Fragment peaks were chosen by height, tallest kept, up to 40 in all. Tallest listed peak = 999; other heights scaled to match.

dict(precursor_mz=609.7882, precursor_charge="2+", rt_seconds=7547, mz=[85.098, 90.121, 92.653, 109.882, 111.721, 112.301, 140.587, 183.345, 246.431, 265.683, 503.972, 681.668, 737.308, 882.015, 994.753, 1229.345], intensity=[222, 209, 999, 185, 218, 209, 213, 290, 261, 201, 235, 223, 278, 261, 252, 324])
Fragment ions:
737.308 b8
Putative peptide: AM[+15.9949]VGSSSTSFTK (0.60); or something else (0.40)

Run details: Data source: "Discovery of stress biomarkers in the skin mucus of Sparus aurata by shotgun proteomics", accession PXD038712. This one is from Sparus aurata. Sample details: material: skin mucus; treatment: hypoxia. Cleavage enzyme: trypsin. Spectrometer: Q Exactive.